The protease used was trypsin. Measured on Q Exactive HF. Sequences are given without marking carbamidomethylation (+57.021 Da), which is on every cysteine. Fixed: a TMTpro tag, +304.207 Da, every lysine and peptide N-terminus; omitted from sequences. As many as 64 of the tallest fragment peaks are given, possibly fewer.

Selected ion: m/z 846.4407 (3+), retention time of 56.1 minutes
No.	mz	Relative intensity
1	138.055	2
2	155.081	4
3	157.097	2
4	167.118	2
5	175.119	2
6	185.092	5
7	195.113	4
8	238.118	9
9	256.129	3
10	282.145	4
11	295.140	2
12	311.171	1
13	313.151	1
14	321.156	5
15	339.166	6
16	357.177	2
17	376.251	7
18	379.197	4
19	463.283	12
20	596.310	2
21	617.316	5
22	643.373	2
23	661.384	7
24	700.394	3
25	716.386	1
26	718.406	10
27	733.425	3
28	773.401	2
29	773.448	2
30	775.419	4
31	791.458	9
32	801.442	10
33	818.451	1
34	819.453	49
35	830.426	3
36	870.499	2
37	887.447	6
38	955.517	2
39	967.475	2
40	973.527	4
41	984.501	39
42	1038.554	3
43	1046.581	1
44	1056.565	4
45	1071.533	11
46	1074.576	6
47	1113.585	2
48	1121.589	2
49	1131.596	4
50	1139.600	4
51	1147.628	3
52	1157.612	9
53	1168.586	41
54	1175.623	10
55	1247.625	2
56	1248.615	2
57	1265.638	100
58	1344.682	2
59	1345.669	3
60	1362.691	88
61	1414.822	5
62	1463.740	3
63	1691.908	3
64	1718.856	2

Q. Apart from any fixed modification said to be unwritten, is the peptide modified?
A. No, none.

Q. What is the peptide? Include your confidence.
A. ASPTGTPGTTPPPSPGGGVGGAAWR
Reliability: confident, 99%
Other possibilities: none in contention

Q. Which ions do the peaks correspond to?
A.
- 1265.638: y14+
- 1362.691: y15+
- 819.453: b6+
- 1168.586: y13+
- 984.501: y11+
- 463.283: b2+
- 1071.533: y12+
- 1175.623: b10+
- 718.406: b5+
- 801.442: b6-H2O+
- 791.458: a6+
- 1157.612: b10-H2O+
- 238.118: internal PTG-H2O
- 661.384: b4+
- 376.251: b1+
- 339.166: internal PSPG
- 1074.576: b9+
- 887.447: y10+
- 617.316: y6+
- 185.092: internal SP
- 973.527: b8+
- 155.081: internal PG
- 1056.565: b9-H2O+
- 282.145: internal PPS
- 195.113: internal PP
- 379.197: internal PPPS
- 830.426: y9+
- 1345.669: y15-NH3+
- 700.394: b5-H2O+
- 256.129: internal PTG
- 1463.740: y16+
- 1147.628: a10+
- 167.118: internal PP-CO
- 175.119: y1+
- 1718.856: y19+
- 1248.615: y14-NH3+
- 357.177: internal PTGT
- 1247.625: y14-H2O+
- 1344.682: y15-H2O+
- 773.401: y8+
- 157.097: internal GV
- 643.373: b4-H2O+
- 955.517: b8-H2O+
- 967.475: y11-NH3+
- 716.386: y7+
- 1046.581: a9+
- 313.151: internal GTPG